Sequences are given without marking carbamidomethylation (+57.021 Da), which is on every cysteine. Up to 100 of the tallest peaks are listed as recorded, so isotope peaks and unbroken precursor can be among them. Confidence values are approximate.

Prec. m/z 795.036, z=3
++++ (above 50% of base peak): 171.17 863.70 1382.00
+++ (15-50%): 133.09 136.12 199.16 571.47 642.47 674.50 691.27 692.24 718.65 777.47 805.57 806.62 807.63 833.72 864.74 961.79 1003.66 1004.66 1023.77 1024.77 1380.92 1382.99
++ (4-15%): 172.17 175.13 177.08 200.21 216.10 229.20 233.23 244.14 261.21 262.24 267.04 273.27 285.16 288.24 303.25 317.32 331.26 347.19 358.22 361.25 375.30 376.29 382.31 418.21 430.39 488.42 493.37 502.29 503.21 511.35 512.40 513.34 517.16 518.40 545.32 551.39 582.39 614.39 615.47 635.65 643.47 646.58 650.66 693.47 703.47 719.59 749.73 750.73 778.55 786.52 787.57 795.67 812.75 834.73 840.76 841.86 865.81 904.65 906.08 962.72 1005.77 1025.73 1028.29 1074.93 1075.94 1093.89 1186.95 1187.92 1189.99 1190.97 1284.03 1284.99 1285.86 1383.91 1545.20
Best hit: VVMEDEHYPPYCGGGGFLLSR (99%)
Modified residues: only the fixed ones | Formula: C106H155N27O32S2 | Calculated mass: 2382.0773 Da | Explained intensity: 27% | Backbone bonds with an ion: 10 of 20 | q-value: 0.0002 | Species: Sus scrofa | Measured neutral mass: 2382.086 Da
Ions assigned:
y2: 262.24
y4: 488.42
y5: 635.65
y7: 749.73
y8: 806.62
y9: 863.70
y10: 1023.77
y12++: 642.47
y13: 1380.92
y13++: 691.27
b6: 703.47
b8: 1003.66
y3 or y7++: 375.30
y7 iso1: 750.73
y8 iso1: 807.63
y9 iso1: 864.74
b8 iso1: 1004.66

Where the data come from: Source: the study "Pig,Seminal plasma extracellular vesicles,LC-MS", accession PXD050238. Species of origin: Sus scrofa domesticus. Sample conditions: strain: Yorkshire; material: seminal plasma extracellular vesicles; extract: ultracentrifugation-isolated vesicles, urea lysis, FASP trypsin digest. Protease: trypsin. Mass spectrometer: Orbitrap Fusion. Fragmentation method: HCD. Fragments were measured at unit resolution, so match them within 0.5 m/z.